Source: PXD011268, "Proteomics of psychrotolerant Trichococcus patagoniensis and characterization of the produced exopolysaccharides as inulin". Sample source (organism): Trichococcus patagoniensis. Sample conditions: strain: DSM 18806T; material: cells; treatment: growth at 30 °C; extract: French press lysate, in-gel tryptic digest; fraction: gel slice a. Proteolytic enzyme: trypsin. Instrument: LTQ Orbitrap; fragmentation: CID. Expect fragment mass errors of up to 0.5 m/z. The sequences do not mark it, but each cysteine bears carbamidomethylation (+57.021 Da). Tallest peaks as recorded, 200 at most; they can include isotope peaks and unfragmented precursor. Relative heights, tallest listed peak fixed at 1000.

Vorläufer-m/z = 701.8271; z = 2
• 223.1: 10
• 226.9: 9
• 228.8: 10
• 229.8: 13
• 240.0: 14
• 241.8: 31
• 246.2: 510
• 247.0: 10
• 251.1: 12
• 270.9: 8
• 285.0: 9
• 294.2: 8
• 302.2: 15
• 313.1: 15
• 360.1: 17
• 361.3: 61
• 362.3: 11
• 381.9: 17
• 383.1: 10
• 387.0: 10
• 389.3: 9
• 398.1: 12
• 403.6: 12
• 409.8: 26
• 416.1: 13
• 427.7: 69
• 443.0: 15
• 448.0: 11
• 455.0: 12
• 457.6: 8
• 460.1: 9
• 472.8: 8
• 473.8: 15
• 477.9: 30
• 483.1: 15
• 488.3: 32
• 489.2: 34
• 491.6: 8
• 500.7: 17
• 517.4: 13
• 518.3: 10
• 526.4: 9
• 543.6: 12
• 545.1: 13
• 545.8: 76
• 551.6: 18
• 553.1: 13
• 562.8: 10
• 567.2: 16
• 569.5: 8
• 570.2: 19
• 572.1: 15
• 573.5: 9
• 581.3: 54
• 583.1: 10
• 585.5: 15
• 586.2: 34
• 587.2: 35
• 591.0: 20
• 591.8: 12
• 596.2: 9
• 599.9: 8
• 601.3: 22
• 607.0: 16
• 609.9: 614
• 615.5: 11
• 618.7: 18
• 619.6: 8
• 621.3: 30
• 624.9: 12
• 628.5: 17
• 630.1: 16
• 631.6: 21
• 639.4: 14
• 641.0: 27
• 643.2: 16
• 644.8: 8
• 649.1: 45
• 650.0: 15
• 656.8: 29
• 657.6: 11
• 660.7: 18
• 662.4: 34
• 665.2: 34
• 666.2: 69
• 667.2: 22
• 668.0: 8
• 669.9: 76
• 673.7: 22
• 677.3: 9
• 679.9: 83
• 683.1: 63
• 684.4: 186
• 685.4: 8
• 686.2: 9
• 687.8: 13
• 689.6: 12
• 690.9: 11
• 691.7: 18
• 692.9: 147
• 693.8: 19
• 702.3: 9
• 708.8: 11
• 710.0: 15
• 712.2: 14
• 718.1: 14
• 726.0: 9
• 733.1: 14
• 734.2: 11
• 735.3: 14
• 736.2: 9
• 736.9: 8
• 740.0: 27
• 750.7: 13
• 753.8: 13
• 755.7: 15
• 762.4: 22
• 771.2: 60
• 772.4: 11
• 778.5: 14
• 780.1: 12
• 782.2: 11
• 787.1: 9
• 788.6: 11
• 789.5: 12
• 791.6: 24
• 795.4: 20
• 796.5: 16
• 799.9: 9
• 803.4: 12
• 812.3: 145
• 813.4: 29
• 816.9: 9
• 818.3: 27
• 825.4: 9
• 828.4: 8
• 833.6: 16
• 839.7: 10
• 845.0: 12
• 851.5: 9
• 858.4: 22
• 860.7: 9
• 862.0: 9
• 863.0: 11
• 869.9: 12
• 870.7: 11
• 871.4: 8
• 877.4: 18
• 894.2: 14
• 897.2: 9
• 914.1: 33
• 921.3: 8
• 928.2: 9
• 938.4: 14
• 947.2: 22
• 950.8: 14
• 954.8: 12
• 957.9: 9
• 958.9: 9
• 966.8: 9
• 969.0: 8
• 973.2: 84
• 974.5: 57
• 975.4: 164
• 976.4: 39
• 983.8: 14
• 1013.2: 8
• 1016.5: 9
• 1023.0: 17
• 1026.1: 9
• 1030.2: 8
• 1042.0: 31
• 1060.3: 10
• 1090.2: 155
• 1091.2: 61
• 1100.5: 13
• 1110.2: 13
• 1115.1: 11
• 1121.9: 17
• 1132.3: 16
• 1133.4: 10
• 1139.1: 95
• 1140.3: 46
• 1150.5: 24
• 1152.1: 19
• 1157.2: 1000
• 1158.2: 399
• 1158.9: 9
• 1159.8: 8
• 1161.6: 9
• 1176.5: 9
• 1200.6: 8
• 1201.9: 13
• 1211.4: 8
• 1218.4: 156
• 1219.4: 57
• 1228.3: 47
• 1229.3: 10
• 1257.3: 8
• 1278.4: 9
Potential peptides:
- AIGADYYCKDAR: 0.99
Formula: C60H91N17O20S | Share of listed intensity explained: 56% | Cleavages seen: 11 of 11 | Taxon: Trichococcus patagoniensis | Neutral mass: 1401.640 Da
Ion assignments: 246.2: y2, 361.3: y3, 362.3: y3 M+1, 488.3: y7²⁺, 489.2: y4, 545.8: y8²⁺, 581.3: y9²⁺, 591.0: b6, 609.9: y10²⁺, 649.1: y5, 650.0: y5 M+1, 666.2: y11²⁺, 692.9: parent-H2O²⁺, 812.3: y6, 813.4: y6 M+1, 914.1: b8, 975.4: y7, 976.4: y7 M+1, 1090.2: y8, 1091.2: y8 M+1, 1157.2: b10, 1158.2: b10 M+1, 1218.4: y10, 1219.4: y10 M+1, 1228.3: b11, 1229.3: b11 M+1